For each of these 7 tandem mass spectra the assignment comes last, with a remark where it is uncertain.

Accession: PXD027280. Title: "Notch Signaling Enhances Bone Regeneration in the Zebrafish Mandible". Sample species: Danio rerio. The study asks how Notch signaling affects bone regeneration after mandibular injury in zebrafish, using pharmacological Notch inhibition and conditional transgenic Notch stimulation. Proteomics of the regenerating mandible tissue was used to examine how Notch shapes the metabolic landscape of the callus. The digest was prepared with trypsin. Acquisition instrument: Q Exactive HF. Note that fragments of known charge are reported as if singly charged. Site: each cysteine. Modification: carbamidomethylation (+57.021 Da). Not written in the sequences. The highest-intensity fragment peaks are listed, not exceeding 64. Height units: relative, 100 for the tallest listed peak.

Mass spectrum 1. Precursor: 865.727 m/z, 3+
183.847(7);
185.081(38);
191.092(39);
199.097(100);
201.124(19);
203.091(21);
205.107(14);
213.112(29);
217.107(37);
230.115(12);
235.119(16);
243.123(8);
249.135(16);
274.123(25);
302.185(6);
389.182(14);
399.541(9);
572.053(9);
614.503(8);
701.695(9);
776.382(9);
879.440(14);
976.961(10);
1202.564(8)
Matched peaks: none
Proposed peptide: unassigned

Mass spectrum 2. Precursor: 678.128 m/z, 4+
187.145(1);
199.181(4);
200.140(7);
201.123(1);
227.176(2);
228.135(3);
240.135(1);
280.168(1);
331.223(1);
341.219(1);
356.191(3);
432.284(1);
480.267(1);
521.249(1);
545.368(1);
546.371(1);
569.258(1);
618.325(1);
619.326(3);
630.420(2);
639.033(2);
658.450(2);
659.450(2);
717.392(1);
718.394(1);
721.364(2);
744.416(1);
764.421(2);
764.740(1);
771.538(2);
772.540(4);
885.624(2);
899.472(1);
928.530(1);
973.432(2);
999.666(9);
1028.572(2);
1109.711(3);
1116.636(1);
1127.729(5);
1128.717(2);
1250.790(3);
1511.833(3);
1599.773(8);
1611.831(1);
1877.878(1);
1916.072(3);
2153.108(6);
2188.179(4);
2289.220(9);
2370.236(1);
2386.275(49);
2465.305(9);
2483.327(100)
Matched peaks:
ion	m/z
a2	199.181
int SL	201.123
b2	227.176
y4^2+	280.168
y2	331.223
y8^2+	480.267
int PPTGTD	569.258
y16^3+	639.033
y19	2188.179
y20	2289.220
y21	2386.275
y22-H2O	2465.305
y22	2483.327
Proposed peptide: LLPPTGTDVFRPLTLESLAEIDRR (confidence 90%)
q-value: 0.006
Protein: Sodium channel protein type 4 subunit alpha B (scn4ab, Q20JQ7)
Stretches of unproven order: G6-D8, V9-E16, S17-E20, I21-D22

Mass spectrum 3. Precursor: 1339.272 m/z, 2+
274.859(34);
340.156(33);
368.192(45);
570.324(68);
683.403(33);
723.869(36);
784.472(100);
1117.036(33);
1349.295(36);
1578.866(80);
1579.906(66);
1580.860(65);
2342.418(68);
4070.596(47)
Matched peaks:
ion	m/z
b7	784.472
y16	1580.860
Proposed peptide: AQQTVKKLLSSLGGSSLAHGLLAELR (confidence 60%)

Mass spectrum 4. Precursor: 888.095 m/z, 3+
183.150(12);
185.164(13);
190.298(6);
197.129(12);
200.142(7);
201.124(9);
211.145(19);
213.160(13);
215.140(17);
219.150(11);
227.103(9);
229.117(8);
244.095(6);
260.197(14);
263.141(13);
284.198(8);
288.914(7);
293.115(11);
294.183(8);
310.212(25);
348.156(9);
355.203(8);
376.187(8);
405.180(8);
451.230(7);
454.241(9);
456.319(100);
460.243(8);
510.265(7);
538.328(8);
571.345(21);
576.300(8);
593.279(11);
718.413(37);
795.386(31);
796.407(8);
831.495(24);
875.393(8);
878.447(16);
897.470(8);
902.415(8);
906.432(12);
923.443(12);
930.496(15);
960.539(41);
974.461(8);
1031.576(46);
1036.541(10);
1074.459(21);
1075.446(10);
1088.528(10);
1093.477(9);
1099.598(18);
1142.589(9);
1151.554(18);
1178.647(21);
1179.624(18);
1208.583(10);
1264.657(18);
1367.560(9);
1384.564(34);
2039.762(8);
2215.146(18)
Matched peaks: none
Proposed peptide: no peptide assigned

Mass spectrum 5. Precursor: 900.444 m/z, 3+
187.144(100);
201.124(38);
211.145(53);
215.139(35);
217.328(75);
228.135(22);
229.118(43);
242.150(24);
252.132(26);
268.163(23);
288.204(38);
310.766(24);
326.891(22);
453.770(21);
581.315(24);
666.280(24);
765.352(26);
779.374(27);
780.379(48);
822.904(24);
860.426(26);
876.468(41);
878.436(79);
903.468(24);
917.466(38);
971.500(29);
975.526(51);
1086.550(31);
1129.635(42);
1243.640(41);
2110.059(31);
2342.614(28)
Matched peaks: none
Proposed peptide: not identified

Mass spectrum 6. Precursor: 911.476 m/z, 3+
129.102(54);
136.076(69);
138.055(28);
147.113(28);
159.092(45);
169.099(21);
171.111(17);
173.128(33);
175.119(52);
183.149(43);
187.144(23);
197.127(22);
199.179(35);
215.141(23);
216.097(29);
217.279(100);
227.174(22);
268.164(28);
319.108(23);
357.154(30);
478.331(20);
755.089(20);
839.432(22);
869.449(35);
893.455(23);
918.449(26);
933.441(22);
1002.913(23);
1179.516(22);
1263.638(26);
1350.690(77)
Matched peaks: none
Proposed peptide: none found

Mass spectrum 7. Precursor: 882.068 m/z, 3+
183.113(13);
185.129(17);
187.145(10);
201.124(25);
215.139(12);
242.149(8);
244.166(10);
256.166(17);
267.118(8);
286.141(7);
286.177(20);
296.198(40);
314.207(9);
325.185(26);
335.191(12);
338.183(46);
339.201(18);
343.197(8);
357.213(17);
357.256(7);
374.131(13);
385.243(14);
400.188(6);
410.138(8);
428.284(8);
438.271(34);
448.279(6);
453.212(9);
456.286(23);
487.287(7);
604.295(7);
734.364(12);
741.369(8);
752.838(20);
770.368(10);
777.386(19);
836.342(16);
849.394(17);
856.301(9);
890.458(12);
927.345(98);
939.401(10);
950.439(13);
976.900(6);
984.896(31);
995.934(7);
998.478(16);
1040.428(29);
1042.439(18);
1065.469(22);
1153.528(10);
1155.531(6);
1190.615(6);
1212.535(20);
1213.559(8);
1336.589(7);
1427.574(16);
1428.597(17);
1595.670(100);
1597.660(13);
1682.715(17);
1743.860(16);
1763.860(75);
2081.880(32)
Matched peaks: none
Proposed peptide: unknown